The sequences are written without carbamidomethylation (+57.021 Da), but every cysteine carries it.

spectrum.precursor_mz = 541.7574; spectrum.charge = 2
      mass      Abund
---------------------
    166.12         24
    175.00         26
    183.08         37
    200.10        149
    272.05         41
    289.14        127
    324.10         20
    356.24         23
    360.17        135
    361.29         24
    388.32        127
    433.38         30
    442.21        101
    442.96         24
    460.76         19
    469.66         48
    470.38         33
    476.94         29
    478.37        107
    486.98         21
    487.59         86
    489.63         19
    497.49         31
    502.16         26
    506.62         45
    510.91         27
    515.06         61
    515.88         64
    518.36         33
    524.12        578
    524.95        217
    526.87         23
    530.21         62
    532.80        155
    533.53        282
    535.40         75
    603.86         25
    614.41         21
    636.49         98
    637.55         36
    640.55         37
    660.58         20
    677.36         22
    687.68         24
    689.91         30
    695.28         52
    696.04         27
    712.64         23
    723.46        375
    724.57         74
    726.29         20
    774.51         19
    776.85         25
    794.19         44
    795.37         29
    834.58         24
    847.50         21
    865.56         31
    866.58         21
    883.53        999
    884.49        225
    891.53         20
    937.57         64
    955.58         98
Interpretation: AQCSTFVNR
Posterior probability: 0.99
Formula: C44H71N15O15S; Explained intensity: 55%; Bond coverage: 6 of 8; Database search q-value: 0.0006; Neutral mass: 1081.500 Da; Stretches of unproven order: A1-Q2, N8-R9
Labelled peaks: b_2-17 at 183.08 | b_2 at 200.10 | y_2 at 289.14 | b_3 at 360.17 | b_3 iso1 at 361.29 | y_3 at 388.32 | y_7(2+) at 442.21 | y_4-17 at 518.36 | b_5-18 at 530.21 | precursor-18(2+) at 532.80 | y_4 at 535.40 | y_5 at 636.49 | y_5 iso1 at 637.55 | b_6-18 at 677.36 | b_6 at 695.28 | y_6 at 723.46 | y_6 iso1 at 724.57 | y_7-18 at 865.56 | y_7-18 iso1 at 866.58 | y_7 at 883.53 | y_7 iso1 at 884.49 | b_8-17 at 891.53

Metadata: Bacteroids purified from nodules, proteins acetone-precipitated, reduced, alkylated, digested with trypsin/Lys-C, spiked with Hi3 Phos B standard; nanoACQUITY UPLC 100 min gradient, LTQ-Orbitrap. Sample details: material: root nodule bacteroids. The peptides come from proteins digested with trypsin. Instrument: LTQ Orbitrap; fragmentation: CID. Fragment m/z values are accurate only to about 0.5.